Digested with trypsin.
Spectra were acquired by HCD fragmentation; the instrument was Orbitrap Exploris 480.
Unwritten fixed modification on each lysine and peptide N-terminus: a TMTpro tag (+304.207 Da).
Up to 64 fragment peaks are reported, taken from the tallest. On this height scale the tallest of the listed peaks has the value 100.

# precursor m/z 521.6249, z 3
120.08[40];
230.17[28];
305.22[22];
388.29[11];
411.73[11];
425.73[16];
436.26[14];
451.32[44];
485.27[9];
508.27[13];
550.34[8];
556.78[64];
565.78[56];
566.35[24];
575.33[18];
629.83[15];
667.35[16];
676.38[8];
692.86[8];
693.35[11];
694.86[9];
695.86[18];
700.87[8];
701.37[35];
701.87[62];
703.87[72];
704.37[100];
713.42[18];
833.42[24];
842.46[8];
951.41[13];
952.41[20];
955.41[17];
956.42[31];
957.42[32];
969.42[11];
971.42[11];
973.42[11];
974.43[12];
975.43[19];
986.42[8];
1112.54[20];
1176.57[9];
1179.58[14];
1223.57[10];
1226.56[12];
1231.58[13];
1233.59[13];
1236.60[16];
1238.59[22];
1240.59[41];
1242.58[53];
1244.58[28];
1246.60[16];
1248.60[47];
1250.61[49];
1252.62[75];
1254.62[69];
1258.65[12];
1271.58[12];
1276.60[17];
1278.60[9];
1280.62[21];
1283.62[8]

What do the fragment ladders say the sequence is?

Neutral mass 1561.853 Da (precursor m/z 521.6249, 3+).

Series: y; read from: C-terminus; start: water plus a proton (19.018):
y1 451.32: +432.30 = K(+304.21)
y2 566.35: +115.03 = D
y3 713.42: +147.07 = F
y4 842.46: +129.04 = E
MH+ minus the last y ion: 720.40 = an open gap

Here is the b series, read from the N-terminus and starting from a proton (1.007):
b1 436.26: +435.25 = M with the terminal +304.21
b(n) 1112.54: +676.28 = an open gap
Taking water and the last b ion from MH+ leaves 432.31 = K(+304.21)

From b 436.26, y 842.46 and the neutral mass: 285.15 = a gap, perhaps E + R, or V + W

These singly charged ions give only part of the sequence: M{285.15}EFDK.

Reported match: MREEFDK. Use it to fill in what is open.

285.15 Da is RE, whose residues add up to 285.144.
Peptide mass: 1561.842 Da (calculated).

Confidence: 98%
Peak assignments: 120.08 (immonium F), 305.22 (intact tag), 425.73 (b4++), 436.26 (b1), 451.32 (y1), 556.78 (b6++), 566.35 (y2), 575.33 (b2-NH3), 704.37 (b3-NH3), 713.42 (y3), 833.42 (b4-NH3), 842.46 (y4), 1112.54 (b6)